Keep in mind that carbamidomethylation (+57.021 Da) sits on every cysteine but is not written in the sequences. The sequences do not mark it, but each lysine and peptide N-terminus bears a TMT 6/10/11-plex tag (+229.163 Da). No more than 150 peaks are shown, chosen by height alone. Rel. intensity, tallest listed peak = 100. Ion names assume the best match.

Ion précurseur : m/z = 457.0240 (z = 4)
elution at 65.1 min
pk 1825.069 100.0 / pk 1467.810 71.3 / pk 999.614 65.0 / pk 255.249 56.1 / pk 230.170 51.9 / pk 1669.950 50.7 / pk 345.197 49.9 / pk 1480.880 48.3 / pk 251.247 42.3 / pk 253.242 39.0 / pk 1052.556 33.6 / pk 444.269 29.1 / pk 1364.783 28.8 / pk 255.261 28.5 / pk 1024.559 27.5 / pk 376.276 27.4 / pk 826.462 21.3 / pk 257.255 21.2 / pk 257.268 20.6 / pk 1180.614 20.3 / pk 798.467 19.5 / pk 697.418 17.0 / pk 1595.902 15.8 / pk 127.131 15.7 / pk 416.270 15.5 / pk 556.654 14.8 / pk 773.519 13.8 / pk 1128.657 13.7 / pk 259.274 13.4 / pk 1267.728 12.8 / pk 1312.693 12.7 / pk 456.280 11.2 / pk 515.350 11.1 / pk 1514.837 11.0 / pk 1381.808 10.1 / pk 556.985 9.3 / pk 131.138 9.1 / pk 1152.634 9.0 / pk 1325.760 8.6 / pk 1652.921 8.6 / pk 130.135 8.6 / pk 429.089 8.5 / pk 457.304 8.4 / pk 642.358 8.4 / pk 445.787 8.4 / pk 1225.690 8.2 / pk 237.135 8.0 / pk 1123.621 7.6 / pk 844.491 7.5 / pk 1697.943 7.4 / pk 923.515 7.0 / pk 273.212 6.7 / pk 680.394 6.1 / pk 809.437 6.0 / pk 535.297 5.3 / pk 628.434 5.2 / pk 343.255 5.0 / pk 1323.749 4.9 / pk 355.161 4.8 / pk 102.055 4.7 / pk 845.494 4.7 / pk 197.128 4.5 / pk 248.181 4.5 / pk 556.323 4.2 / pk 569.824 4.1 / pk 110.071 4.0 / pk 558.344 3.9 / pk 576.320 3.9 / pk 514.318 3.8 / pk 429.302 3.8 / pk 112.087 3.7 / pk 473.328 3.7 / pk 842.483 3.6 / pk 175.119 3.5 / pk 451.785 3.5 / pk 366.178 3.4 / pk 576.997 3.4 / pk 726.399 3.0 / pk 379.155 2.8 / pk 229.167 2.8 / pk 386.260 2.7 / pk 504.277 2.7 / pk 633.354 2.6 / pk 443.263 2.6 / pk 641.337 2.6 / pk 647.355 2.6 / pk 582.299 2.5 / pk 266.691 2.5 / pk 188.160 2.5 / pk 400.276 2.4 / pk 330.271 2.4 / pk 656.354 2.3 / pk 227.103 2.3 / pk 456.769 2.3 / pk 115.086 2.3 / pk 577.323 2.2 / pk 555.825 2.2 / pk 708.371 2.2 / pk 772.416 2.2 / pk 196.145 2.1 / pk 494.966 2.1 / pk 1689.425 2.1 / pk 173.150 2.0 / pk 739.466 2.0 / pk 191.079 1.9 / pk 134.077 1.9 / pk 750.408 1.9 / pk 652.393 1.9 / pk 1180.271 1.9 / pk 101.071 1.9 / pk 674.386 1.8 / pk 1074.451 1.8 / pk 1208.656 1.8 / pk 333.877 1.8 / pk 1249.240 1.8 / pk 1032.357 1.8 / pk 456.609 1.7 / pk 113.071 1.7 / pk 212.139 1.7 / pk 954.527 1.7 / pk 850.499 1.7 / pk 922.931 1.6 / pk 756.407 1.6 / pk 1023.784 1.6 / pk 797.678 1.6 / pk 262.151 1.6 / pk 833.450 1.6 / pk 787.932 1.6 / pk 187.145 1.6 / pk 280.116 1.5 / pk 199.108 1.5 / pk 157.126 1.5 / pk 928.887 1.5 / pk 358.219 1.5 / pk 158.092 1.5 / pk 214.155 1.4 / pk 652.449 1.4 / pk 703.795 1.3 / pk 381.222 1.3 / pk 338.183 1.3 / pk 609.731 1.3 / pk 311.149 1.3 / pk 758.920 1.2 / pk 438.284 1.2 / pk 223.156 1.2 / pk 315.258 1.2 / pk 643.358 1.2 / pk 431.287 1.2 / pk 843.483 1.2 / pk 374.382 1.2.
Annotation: 376.276 -> y1+ | 266.691 -> y2++ | 773.519 -> y4+ | 451.785 -> y5++ | 999.614 -> y6+ | 333.877 -> y6+++ | 1128.657 -> y7+ | 1381.808 -> y9+ | 1480.880 -> y10+ | 345.197 -> b1+ | 444.269 -> b2+ | 697.418 -> b4+ | 826.462 -> b5+ | 923.515 -> b6+ | 1052.556 -> b7+ | 1180.614 -> b8+ | 647.355 -> b9++ | 515.350 -> y2-NH3+ | 628.434 -> y3-NH3+ | 555.825 -> y7-H2O++ | 556.323 -> y7-NH3++ | 1267.728 -> y8-NH3+ | 1364.783 -> y9-NH3+ | 680.394 -> b4-NH3+ | 809.437 -> b5-NH3+ | 582.299 -> b8-NH3++ | 416.270 -> a2+ | 798.467 -> a5+ | 1024.559 -> a7+ | 1825.069 -> precursor+ | 355.161 -> PEQ internal | 101.071 -> Q immonium | 102.055 -> E immonium | 112.087 -> R-NH3 immonium | 230.170 -> intact tag | 127.131 -> tag reporter | 130.135 -> tag reporter | 131.138 -> tag reporter
Ranking:
1. DVPREPEQLRK	secure, 99%
Modifications: only the fixed ones; Molecular formula: C74[13C]8H139N21[15N]2O23; Calculated mass: 1824.0623 Da; Mass error: +2.5 ppm; Share of listed intensity explained: 50%; Bond coverage: 9 of 10; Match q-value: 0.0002; Organism: Cyprinodon variegatus; Neutral mass: 1824.067 Da

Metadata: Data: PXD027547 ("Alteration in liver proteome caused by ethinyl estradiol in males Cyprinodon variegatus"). Taxon: Cyprinodon variegatus. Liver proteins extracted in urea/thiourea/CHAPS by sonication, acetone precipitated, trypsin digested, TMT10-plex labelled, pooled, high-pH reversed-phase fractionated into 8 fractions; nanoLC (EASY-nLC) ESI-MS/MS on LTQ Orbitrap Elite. Conditions of this sample: run type: fraction series; material: liver; sex: male; TMT mix: 5 ethinyl estradiol 100 ng/L pools and 5 solvent control (DMSO) pools; time: 7 days exposure. The proteins had been digested by trypsin. The instrument was LTQ Orbitrap Elite.